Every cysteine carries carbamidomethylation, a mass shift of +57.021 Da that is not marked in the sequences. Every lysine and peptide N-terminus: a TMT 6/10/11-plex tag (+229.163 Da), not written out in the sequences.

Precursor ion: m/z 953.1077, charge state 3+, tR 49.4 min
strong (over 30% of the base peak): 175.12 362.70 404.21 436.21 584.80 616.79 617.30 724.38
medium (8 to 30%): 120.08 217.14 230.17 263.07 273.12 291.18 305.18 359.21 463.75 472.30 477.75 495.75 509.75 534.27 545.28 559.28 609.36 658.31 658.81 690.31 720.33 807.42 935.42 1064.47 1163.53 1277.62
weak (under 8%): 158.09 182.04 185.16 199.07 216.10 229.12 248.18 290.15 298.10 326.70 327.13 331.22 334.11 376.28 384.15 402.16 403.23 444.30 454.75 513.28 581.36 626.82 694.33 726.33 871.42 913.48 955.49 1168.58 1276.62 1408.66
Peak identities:
ion	m/z
Imm-F	120.08
y1-NH3	158.09
y1	175.12
internal SQ	216.10
internal VE	229.12
whole tag	230.17
internal DM[Oxidation]	263.07
y2-NH3	273.12
y2	290.15
b3^2+	305.18
a1	331.22
internal DM[Oxidation]A	334.11
b1	359.21
b4^2+	362.70
internal ESQG	402.16
y3	403.23
b5^2+	436.21
a2	444.30
b2	472.30
b6^2+	509.75
y4	534.27
b7^2+	559.28
a3	581.36
b3	609.36
b8^2+	616.79
b8^2+ 13C	617.30
b9^2+	690.31
y6	720.33
b4	724.38
b5-CH4SO	807.42
b5	871.42
y8	935.42
y9	1064.47
y10	1163.53
b8-CH4SO	1168.58
y11	1276.62
y11 13C	1277.62
Likeliest peptide: ELHDM[Oxidation]FVDM[Oxidation]AMLVESQGEMIDR
How sure: fairly confident, 90%
Other contenders: ELHDM[Oxidation]FVDMAM[Oxidation]LVESQGEMIDR (doubtful, 10%)
The site of the modification is ambiguous.
Modified residues: oxidation on M5 and oxidation on M9 | Explained intensity: 71% | Cleavages seen: 18 of 21 | Protein match: Syntaxin-1B (Stx1b, P61265) | Taxon: Rattus norvegicus | Neutral mass: 2856.301 Da | Order not fixed by the main ion series: A10-M11, S15-Q16, G17-E18

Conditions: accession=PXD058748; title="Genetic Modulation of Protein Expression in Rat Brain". Organism(s): Rattus norvegicus. Conditions of this sample: material: whole brain. The digestion used trypsin. Peptides were fragmented with HCD and the spectra were recorded on Orbitrap Fusion.